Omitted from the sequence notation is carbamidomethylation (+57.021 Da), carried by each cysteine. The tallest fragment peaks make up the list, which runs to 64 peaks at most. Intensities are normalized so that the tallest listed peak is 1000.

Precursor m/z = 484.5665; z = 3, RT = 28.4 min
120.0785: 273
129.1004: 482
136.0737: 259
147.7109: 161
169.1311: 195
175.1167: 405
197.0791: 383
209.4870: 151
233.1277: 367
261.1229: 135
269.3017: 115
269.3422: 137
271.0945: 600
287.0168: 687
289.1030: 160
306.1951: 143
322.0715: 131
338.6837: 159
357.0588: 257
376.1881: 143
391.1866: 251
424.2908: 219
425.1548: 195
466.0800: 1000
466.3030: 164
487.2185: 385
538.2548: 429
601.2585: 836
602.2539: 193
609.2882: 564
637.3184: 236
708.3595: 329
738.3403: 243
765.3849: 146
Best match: RSDQNLEAFSER
Reliability: 99%
Close rivals: none close
Elemental formula: C59H94N20O23
Precursor mass error: -1.7 ppm
Explained intensity: 32%
Annotated peaks:
120.0785: 273 <immonium F>
129.1004: 482 <?>
136.0737: 259 <?>
147.7109: 161 <?>
169.1311: 195 <?>
175.1167: 405 <y1>
197.0791: 383 <?>
209.4870: 151 <?>
233.1277: 367 <?>
261.1229: 135 <?>
269.3017: 115 <?>
269.3422: 137 <?>
271.0945: 600 <?>
287.0168: 687 <?>
289.1030: 160 <?>
306.1951: 143 <?>
322.0715: 131 <?>
338.6837: 159 <?>
357.0588: 257 <?>
376.1881: 143 <?>
391.1866: 251 <y3>
424.2908: 219 <?>
425.1548: 195 <?>
466.0800: 1000 <?>
466.3030: 164 <?>
487.2185: 385 <b4>
538.2548: 429 <y4>
601.2585: 836 <b5>
602.2539: 193 <?>
609.2882: 564 <y5>
637.3184: 236 <?>
708.3595: 329 <?>
738.3403: 243 <y6>
765.3849: 146 <?>

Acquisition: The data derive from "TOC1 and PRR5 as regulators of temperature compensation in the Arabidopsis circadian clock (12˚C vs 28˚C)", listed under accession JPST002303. Organism of origin: Arabidopsis thaliana. The sample was digested using trypsin. Run on Orbitrap Exploris 480, fragmented with HCD.